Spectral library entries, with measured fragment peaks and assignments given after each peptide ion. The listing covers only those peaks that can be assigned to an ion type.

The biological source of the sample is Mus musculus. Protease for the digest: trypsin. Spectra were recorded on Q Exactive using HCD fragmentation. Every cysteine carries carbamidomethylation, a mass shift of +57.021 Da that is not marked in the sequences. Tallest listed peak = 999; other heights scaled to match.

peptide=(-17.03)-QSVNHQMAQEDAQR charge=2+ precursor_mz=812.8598
(175.118, 245) = y1
(224.114, 91) = int(NH-CO)
(252.108, 91) = int(NH)
(266.124, 136) = int(HQ)
(374.214, 667) = y3
(489.240, 220) = y4
(504.219, 233) = b9(2+)
(521.247, 491) = a5
(549.240, 548) = b5
(607.271, 417) = y10(2+)
(618.282, 180) = y5
(655.288, 91) = y11-H2O(2+)
(660.273, 125) = b6-NH3
(664.292, 127) = y11(2+)
(677.299, 504) = b6
(746.340, 243) = y6
(791.317, 90) = b7-NH3
(803.856, 155) = precursor-H2O(2+)
(804.347, 764) = precursor-NH3(2+)
(808.336, 191) = b7
(817.380, 651) = y7
(948.419, 999) = y8
(1058.464, 160) = y9-H2O
(1059.450, 237) = y9-NH3
(1076.476, 851) = y9
(1213.544, 121) = y10
(1251.503, 104) = b11
Confidence: 99%

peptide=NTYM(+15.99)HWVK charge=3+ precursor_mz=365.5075
(84.081, 999) = K-NH3 immonium
(87.056, 652) = a1
(110.071, 356) = H immonium
(129.102, 801) = y1-H2O
(130.086, 632) = y1-NH3
(136.075, 948) = Y immonium
(147.112, 761) = y1
(159.091, 354) = W immonium
(188.102, 130) = a2
(246.181, 173) = y2
(285.102, 116) = int(M(+15.99)H)
(324.144, 176) = int(HW)
(326.681, 314) = y5-CH4SO(2+)
(358.681, 321) = y5(2+)
(432.260, 287) = y3
(440.213, 113) = y6(2+)
(569.319, 179) = y4
(652.355, 137) = y5-CH4SO
Confidence: 99%